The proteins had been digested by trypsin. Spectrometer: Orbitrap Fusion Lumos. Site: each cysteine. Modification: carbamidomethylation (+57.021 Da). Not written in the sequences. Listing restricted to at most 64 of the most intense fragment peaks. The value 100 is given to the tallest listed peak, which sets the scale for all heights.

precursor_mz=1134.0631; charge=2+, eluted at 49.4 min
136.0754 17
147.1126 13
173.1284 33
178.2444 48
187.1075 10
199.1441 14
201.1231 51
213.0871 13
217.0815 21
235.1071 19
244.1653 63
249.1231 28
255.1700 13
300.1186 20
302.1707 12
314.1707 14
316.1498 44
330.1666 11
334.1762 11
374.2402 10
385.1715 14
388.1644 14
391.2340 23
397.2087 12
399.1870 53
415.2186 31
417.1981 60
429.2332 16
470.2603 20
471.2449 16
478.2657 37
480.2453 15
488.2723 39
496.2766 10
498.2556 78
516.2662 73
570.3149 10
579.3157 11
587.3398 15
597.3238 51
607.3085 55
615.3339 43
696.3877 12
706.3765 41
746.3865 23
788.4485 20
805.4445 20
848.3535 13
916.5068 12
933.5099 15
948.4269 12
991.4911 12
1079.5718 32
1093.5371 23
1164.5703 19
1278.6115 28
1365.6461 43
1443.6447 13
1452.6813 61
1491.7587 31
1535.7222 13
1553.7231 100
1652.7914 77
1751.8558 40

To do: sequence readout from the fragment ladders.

A precursor at m/z 1134.0631 with charge 2+ means a neutral mass of 2266.112 Da.

y series, read from the C-terminus, beginning at water plus a proton (19.018):
y1 147.1126: +128.0948 = K
y2 244.1653: +97.0527 = P
y3 391.2340: +147.0687 = F
y4 478.2657: +87.0317 = S
y5 607.3085: +129.0428 = E
y6 706.3765: +99.0680 = V
y7 805.4445: +99.0680 = V
y8 933.5099: +128.0654 = Q
y9 1093.5371: +160.0272 = C(+57.02)
y10 1164.5703: +71.0332 = A
y11 1278.6115: +114.0412 = N
y12 1365.6461: +87.0346 = S
y13 1452.6813: +87.0352 = S
y14 1553.7231: +101.0418 = T
y15 1652.7914: +99.0683 = V
y16 1751.8558: +99.0644 = V
From the last y ion to the intact peptide (MH+): 515.26 = an unread stretch

The b series is read from the N-terminus and starts from a proton (1.007):
b2 201.1231: +200.1158 = possibly L/I + S, or T + V (order not shown)
b3 302.1707: +101.0476 = T
b4 417.1981: +115.0274 = D
b5 516.2662: +99.0681 = V
b6 615.3339: +99.0677 = V

Result: <gap 200.1158>TDVVVTSSNACQVVESFPK, incomplete where a mass is shown.

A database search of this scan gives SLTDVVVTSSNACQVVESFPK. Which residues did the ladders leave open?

200.1158: SL, 200.116 by calculation
Calculated mass 2266.115 Da; observed 2266.112 Da.

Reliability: 99%
What each peak is: y1 = 147.1126 | a2 = 173.1284 | internal VV = 199.1441 | b2 = 201.1231 | internal TD = 217.0815 | internal SF = 235.1071 | y2 = 244.1653 | b3 = 302.1707 | internal DVV = 314.1707 | internal TDV = 316.1498 | internal LTD = 330.1666 | internal CQV = 388.1644 | y3 = 391.2340 | b4-H2O = 399.1870 | internal TDVV = 415.2186 | b4 = 417.1981 | internal LTDV = 429.2332 | y4 = 478.2657 | a5 = 488.2723 | b5-H2O = 498.2556 | b5 = 516.2662 | a6 = 587.3398 | b6-H2O = 597.3238 | y5 = 607.3085 | b6 = 615.3339 | b7-H2O = 696.3877 | y6 = 706.3765 | y7 = 805.4445 | y8 = 933.5099 | y9 = 1093.5371 | y10 = 1164.5703 | y11 = 1278.6115 | y12 = 1365.6461 | y13 = 1452.6813 | y14-H2O = 1535.7222 | y14 = 1553.7231 | y15 = 1652.7914 | y16 = 1751.8558